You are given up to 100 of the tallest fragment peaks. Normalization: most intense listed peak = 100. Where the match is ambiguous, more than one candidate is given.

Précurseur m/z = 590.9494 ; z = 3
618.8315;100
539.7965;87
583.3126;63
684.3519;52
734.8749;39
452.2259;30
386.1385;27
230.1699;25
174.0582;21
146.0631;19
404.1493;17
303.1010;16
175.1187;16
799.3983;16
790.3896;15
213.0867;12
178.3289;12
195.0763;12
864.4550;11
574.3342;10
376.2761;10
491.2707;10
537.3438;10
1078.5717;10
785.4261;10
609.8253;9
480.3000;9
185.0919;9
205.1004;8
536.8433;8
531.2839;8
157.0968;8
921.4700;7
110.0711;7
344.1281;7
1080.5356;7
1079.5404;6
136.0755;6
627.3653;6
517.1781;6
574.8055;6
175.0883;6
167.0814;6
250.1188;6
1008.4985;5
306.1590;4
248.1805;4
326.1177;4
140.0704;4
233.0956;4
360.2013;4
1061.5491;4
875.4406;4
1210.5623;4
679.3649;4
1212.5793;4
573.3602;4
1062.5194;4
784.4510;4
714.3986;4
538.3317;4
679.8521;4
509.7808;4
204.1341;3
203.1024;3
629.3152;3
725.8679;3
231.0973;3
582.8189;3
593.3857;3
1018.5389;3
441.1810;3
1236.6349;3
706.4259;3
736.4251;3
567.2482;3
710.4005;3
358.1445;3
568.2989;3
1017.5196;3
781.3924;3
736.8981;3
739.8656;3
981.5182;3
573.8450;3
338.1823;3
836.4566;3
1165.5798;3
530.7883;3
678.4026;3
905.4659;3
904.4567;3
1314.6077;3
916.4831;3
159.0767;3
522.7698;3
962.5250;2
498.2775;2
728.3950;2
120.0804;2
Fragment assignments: 136.0755: Imm-Y, 146.0631: a1, 157.0968: internal-SP-CO, 159.0767: internal-AS, 167.0814: internal-SP-H2O, 174.0582: b1, 175.1187: y1, 185.0919: internal-SP, 203.1024: internal-ET-CO, 205.1004: internal-TM-CO, 213.0867: internal-ET-H2O, 230.1699: tag ion, 231.0973: internal-ET, 233.0956: internal-TM, 303.1010: b2, 338.1823: y2, 386.1385: b3-H2O, 404.1493: b3, 452.2259: y3, 491.2707: y6++, 517.1781: b4-H2O, 530.7883: y7-H2O++, 531.2839: y7-NH3++, 539.7965: y7++, 567.2482: y4, 583.3126: y8++, 609.8253: y9-H2O++, 618.8315: y9++, 627.3653: internal-PGK[+229.1629]D, 684.3519: y10++, 725.8679: y11-H2O++, 734.8749: y11++, 790.3896: y12-H2O++, 799.3983: y12++, 1061.5491: y7-NH3
Putative IDs:
#1 [+42.0106]-METMASPGK[+229.1629]DNYR (prob. 0.99)
Intensity explained: 68%; Bonds covered: 11 of 12; Protein's organism: Homo sapiens; Observed mass: 1769.826 Da; Stretches of unproven order: G8-K9

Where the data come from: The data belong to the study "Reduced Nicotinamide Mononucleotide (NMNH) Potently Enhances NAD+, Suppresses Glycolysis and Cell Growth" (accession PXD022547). The biological source of the sample is Homo sapiens. Sample conditions: material: cultured cells. The sample was digested using trypsin. Instrument: Orbitrap Fusion Lumos (fragmentation by HCD).